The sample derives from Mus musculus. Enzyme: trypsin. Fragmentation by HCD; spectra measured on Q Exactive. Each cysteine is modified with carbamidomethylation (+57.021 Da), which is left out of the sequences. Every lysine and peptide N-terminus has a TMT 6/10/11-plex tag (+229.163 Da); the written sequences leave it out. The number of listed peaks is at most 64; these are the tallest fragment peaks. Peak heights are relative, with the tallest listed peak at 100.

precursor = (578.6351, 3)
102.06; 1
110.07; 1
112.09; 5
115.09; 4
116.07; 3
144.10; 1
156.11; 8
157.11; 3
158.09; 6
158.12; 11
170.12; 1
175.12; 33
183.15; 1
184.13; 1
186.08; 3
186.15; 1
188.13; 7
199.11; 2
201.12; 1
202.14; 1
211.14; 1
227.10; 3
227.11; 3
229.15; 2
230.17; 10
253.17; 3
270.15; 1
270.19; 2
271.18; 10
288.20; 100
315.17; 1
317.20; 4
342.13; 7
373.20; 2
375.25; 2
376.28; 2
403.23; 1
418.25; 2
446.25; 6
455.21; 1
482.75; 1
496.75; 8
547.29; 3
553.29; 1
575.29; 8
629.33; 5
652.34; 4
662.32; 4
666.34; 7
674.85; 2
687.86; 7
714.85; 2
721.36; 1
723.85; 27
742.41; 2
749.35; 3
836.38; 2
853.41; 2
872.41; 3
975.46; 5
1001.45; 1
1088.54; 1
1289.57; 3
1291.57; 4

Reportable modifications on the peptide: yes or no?
No.

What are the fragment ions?
102.06  imm E
112.09  imm R-NH3
157.11  y(1)-H2O
158.09  y(1)-NH3
175.12  y(1)
183.15  int LP-CO
199.11  int PE-CO
211.14  int LP
227.10  int PE
230.17  intact tag
270.19  y(2)-H2O
271.18  y(2)-NH3
288.20  y(2)
315.17  y(5)++
317.20  b(1)
342.13  int PED
403.23  y(3)
418.25  a(2)
446.25  b(2)
455.21  int LPED
496.75  b(7)++
547.29  a(3)
553.29  b(8)++
575.29  b(3)
629.33  y(5)
662.32  b(4)
666.34  b(10)++
714.85  b(11)-H2O++
721.36  a(5)
723.85  b(11)++
742.41  y(6)
749.35  b(5)
836.38  b(6)
975.46  b(7)-NH3
1088.54  b(8)-NH3

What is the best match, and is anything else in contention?
SEESSSRLPEDIR
Assignment confidence: confident

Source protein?
Cytoskeleton-associated protein 4 (Ckap4, Q8BMK4), residues 339 to 351.